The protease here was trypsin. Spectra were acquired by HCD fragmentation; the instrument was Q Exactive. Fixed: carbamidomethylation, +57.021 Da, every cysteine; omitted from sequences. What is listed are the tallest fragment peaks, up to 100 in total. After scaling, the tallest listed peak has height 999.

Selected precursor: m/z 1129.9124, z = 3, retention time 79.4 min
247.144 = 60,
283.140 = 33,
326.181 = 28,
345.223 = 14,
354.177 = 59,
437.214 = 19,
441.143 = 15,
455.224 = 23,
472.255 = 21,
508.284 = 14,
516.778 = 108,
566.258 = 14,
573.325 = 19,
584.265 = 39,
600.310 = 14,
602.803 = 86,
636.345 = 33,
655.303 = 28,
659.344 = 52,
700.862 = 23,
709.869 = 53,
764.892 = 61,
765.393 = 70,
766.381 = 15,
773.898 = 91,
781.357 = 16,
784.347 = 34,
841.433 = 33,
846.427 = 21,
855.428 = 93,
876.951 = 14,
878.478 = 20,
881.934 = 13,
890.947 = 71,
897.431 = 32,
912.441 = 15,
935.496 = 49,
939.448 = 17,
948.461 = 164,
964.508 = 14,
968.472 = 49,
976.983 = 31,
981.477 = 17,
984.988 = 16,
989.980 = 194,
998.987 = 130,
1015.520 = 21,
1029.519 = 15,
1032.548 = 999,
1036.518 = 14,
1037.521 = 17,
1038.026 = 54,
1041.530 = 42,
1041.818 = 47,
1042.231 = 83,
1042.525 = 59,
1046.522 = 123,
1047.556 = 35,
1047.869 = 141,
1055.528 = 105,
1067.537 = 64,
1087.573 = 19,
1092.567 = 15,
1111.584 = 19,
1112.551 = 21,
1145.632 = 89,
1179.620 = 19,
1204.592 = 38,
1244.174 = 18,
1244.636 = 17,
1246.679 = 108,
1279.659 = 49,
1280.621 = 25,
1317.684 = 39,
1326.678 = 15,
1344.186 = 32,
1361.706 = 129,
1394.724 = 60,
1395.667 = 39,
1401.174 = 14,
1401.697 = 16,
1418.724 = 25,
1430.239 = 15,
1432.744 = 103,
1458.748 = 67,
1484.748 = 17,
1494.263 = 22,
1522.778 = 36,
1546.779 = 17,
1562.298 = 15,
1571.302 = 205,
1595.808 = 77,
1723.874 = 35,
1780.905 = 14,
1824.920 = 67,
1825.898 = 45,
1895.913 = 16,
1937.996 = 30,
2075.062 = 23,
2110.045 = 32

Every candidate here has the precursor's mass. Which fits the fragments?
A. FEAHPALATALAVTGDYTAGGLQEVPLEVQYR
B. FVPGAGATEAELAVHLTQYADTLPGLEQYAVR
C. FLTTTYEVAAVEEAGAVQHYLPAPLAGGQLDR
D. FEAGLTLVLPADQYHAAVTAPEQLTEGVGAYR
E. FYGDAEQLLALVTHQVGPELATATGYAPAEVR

B: FVPGAGATEAELAVHLTQYADTLPGLEQYAVR.

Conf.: near certain, 99%
Ion assignments:
247.144 → b2
283.140 → int PGAG
326.181 → b3-H2O
345.223 → y3
354.177 → int PGAGA
455.224 → int PGAGAT
472.255 → b5
508.284 → y4
516.778 → y9 2+
573.325 → y10 2+
600.310 → b7
636.345 → y5
765.393 → y6
878.478 → y7
935.496 → y8
1015.520 → y9-NH3
1029.519 → y18-NH3 2+
1032.548 → y9
1038.026 → y18 2+
1047.869 → y30 3+
1087.573 → y19 2+
1145.632 → y10
1179.620 → y21 2+
1246.679 → y11
1279.659 → y23 2+
1344.186 → y24 2+
1361.706 → y12
1394.724 → y25 2+
1430.239 → y26 2+
1432.744 → y13
1458.748 → y27 2+
1494.263 → y28 2+
1522.778 → y29 2+
1562.298 → y30-H2O 2+
1571.302 → y30 2+
1595.808 → y14
1723.874 → y15
1824.920 → y16
1937.996 → y17
2075.062 → y18